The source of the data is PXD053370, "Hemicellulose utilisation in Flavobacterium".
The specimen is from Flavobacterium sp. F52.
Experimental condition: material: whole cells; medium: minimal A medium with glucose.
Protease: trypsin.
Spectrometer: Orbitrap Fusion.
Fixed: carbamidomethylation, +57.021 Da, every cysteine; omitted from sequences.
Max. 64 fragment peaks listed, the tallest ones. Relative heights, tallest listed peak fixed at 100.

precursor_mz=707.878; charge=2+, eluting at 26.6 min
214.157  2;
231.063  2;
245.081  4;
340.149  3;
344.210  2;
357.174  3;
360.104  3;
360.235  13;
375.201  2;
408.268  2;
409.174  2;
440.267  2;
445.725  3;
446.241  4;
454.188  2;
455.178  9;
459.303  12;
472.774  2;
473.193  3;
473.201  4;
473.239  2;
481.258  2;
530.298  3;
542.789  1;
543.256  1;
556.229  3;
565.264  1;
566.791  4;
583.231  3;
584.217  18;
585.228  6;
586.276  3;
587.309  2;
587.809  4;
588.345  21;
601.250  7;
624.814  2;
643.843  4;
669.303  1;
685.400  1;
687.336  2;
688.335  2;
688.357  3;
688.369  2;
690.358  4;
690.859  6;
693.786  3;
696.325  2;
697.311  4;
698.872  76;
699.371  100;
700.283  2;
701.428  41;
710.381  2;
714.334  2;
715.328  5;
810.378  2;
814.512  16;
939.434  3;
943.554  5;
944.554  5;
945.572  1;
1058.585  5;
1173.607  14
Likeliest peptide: QIDDEIIEVGKR - 0.99
Modifications: none; Formula: C60H103N17O22; Monoisotopic mass: 1413.7464 Da; Matched intensity: 79%; Cleavages seen: 9 of 11; Protein: Ribonuclease Y (rny, A0A444VW74); Precursor neutral mass: 1413.741 Da; Order not shown by the fragments: G10-R12
Marked peaks:
214.157  2 [a2];
231.063  2 [?];
245.081  4 [?];
340.149  3 [b3-NH3];
344.210  2 [?];
357.174  3 [b3];
360.104  3 [internal-DDE];
360.235  13 [y3];
375.201  2 [?];
408.268  2 [?];
409.174  2 [?];
440.267  2 [?];
445.725  3 [?];
446.241  4 [?];
454.188  2 [b4-H2O];
455.178  9 [b4-NH3];
459.303  12 [y4];
472.774  2 [?];
473.193  3 [?];
473.201  4 [?];
473.239  2 [?];
481.258  2 [?];
530.298  3 [?];
542.789  1 [?];
543.256  1 [?];
556.229  3 [?];
565.264  1 [?];
566.791  4 [?];
583.231  3 [b5-H2O];
584.217  18 [b5-NH3];
585.228  6 [?];
586.276  3 [?];
587.309  2 [y10^2];
587.809  4 [?];
588.345  21 [y5];
601.250  7 [b5];
624.814  2 [?];
643.843  4 [y11^2];
669.303  1 [?];
685.400  1 [?];
687.336  2 [?];
688.335  2 [?];
688.357  3 [?];
688.369  2 [?];
690.358  4 [?];
690.859  6 [?];
693.786  3 [?];
696.325  2 [b6-H2O];
697.311  4 [?];
698.872  76 [prec-H2O^2];
699.371  100 [prec-NH3^2];
700.283  2 [?];
701.428  41 [y6];
710.381  2 [?];
714.334  2 [b6];
715.328  5 [?];
810.378  2 [b7-NH3];
814.512  16 [y7];
939.434  3 [b8-NH3];
943.554  5 [y8];
944.554  5 [y8 isotope];
945.572  1 [?];
1058.585  5 [y9];
1173.607  14 [y10]